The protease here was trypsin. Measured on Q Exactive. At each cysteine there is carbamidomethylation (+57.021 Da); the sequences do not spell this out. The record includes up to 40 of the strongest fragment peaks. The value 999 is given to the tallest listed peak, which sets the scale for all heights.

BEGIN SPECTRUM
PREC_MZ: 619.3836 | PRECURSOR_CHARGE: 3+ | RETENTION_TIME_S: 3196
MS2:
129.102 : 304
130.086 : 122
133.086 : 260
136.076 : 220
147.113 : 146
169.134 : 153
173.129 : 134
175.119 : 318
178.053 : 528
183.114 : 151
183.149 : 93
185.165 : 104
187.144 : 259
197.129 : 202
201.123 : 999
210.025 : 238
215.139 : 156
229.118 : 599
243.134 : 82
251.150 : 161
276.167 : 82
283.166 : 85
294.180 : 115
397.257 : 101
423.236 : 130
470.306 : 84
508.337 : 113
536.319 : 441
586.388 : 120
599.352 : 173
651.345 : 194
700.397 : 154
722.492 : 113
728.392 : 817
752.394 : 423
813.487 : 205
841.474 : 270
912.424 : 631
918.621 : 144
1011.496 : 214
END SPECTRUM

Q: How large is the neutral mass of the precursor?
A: The neutral mass is 1855.129 Da, from (m/z − 1.00728) × 3.

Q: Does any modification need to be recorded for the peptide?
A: No, none.

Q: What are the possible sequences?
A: RVTLEELPPVLVLHLK
Probability: 99%

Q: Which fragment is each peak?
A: 728.39 -> b(6), 129.10 -> y(1)-H2O, 841.47 -> b(7), 813.49 -> a(7), 599.35 -> b(5), 700.40 -> a(6), 147.11 -> y(1), 918.62 -> y(8), 130.09 -> y(1)-NH3, 294.18 -> internal-PPV, 508.34 -> y(9)++, 722.49 -> y(6), 397.26 -> y(3), 470.31 -> b(4)

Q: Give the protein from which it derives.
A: Ubiquitin carboxyl-terminal hydrolase 10-A (usp10-a, Q2NL57), residues 665 to 680; the same sequence is also encoded elsewhere (other genes: 3).

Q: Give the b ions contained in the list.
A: b4, b5, b6 and b7.